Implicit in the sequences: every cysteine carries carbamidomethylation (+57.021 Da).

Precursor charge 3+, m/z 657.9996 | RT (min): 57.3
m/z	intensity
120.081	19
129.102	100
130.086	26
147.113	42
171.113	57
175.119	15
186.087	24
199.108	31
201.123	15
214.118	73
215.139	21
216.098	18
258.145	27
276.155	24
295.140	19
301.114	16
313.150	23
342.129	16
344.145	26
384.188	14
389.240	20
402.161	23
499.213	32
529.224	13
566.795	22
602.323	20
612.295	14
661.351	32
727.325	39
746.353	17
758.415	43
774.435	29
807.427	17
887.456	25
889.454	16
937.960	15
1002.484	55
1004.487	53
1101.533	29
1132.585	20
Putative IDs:
* PTNADIDLKDDLGNTLEK [high]
Modified residues: none; Calculated mass: 1970.9797 Da; Share of listed intensity explained: 67%; Bonds covered: 14 of 17; Neutral mass: 1970.977 Da
Explained peaks: 129.102 y1-H2O, 130.086 y1-NH3, 147.113 y1, 171.113 a2, 186.087 internal NA, 199.108 b2, 215.139 internal TL, 216.098 internal TN, 258.145 y2-H2O, 276.155 y2, 295.140 b3-H2O, 301.114 internal NAD, 313.150 b3, 344.145 internal DID, 384.188 b4, 389.240 y3, 402.161 internal TNAD, 499.213 b5, 566.795 y10++, 612.295 b6, 661.351 y6, 727.325 b7, 774.435 y7, 889.454 y8, 1004.487 y9, 1132.585 y10

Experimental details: Source organism: Homo sapiens. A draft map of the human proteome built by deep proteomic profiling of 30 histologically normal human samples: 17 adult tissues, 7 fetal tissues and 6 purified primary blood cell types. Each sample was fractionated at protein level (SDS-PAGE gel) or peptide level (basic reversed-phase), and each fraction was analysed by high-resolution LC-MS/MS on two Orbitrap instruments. Conditions of this sample: clinical group: histologically normal; time: adult; material: retina; extract: basic reversed-phase peptide fractionation; method: basic reversed-phase fractionation, LTQ Orbitrap Elite; fraction: 23. Fragmentation = HCD.